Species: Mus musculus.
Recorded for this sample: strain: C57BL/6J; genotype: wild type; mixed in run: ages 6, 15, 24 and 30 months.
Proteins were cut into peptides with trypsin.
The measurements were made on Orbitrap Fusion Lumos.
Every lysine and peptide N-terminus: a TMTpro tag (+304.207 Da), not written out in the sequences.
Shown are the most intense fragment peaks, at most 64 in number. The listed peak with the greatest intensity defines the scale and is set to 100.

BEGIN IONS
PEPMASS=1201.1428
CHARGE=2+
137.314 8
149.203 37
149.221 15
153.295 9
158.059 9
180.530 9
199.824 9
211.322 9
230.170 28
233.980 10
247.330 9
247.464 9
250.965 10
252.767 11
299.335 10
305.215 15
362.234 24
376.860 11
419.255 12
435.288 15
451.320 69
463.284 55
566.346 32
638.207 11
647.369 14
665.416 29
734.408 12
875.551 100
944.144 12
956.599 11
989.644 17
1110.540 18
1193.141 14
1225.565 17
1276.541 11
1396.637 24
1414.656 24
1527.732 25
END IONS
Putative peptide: GTPSSGGFDDSTLPLVDK (0.99)
Monoisotopic mass: 2400.2670 Da
Share of listed intensity explained: 51%
Bonds covered: 9 of 17
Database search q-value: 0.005
Organism: Mus musculus
Neutral mass: 2400.271 Da
What each peak is:
whole tag: 305.215
b1: 362.234
a2: 435.288
y1: 451.320
b2: 463.284
y2: 566.346
b4: 647.369
y3: 665.416
y5: 875.551
b9: 1110.540
b10: 1225.565